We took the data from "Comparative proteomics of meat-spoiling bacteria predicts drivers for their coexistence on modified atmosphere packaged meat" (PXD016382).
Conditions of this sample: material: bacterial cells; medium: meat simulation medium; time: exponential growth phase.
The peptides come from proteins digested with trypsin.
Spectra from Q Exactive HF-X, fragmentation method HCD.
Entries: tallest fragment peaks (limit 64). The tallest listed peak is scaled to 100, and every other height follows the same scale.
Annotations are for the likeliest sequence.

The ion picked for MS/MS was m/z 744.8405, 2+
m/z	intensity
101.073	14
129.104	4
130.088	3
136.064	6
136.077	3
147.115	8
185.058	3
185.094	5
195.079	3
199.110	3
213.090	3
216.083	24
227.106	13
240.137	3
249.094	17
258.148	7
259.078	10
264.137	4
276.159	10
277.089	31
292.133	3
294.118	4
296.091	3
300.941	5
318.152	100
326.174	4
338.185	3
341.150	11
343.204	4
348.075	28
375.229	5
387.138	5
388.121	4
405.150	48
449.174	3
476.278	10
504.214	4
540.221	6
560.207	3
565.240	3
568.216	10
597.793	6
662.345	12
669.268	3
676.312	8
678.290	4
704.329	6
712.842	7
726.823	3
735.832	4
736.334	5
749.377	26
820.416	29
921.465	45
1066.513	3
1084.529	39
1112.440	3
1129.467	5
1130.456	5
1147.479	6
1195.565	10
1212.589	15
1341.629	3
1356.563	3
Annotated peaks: 101.073 = Imm-Q; 129.104 = y1-H2O; 130.088 = y1-NH3; 136.077 = Imm-Y; 147.115 = y1; 213.090 = b2-CH4SO; 249.094 = a2; 258.148 = y2-H2O; 259.078 = b2-H2O; 264.137 = int QY-CO; 276.159 = y2; 277.089 = b2; 292.133 = int QY; 341.150 = b3-CH4SO; 375.229 = y3; 387.138 = b3-H2O; 388.121 = b3-NH3; 405.150 = b3; 476.278 = y4; 504.214 = b4-CH4SO; 540.221 = a4; 568.216 = b4; 597.793 = y11-H2O 2+; 662.345 = y6; 669.268 = b5; 712.842 = parent-CH4SO 2+; 735.832 = parent-H2O 2+; 736.334 = parent-NH3 2+; 749.377 = y7; 820.416 = y8; 921.465 = y9; 1066.513 = y10-H2O; 1084.529 = y10; 1195.565 = y11-NH3; 1212.589 = y11; 1341.629 = y12
Putative IDs:
  M[Oxidation]EQYTASGETVEK, high
Modified residues: oxidation on M1
Chemical formula: C61H97N15O26S
Monoisotopic mass: 1487.6450 Da
Error: +14.4 ppm
Bond coverage: 11 of 12
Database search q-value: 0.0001
From protein: RNA-binding protein KhpB (khpB, A0AAW8REP2)
Location: 1-13
Species: Carnobacterium divergens
Residues whose order the peaks leave open: G8-E9